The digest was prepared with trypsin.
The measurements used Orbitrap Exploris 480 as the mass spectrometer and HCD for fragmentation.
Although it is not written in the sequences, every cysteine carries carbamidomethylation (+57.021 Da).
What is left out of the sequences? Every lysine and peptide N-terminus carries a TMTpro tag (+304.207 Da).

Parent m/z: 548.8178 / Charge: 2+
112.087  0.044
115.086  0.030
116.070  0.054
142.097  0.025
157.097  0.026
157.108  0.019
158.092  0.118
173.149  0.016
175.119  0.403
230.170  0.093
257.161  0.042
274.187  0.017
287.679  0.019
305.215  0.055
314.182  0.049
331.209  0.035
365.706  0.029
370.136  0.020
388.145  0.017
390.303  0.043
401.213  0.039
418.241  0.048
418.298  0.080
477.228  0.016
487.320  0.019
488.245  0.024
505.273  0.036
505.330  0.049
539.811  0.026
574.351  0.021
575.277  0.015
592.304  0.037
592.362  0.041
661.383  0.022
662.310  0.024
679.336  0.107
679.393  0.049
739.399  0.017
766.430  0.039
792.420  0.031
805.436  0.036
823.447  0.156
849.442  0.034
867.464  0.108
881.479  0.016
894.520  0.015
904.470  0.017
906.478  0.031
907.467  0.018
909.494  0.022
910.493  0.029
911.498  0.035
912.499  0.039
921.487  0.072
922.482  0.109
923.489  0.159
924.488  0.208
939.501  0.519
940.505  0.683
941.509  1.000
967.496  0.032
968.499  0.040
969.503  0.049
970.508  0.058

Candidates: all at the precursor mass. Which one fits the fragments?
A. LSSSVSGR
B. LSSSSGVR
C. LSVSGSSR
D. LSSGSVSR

Best fit: B

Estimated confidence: 99%
Fragment ions:
  112.087 imm(R-NH3)
  157.108 y1-H2O
  158.092 y1-NH3
  175.119 y1
  257.161 y2-NH3
  274.187 y2
  305.215 tag ion
  314.182 y3-NH3
  331.209 y3
  390.303 a1
  401.213 y4-NH3
  418.241 y4
  418.298 b1
  487.320 b2-H2O
  488.245 y5-NH3
  505.273 y5
  505.330 b2
  539.811 p-H2O 2+
  574.351 b3-H2O
  575.277 y6-NH3
  592.304 y6
  592.362 b3
  661.383 b4-H2O
  662.310 y7-NH3
  679.336 y7
  679.393 b4
  766.430 b5
  805.436 b6-H2O
  823.447 b6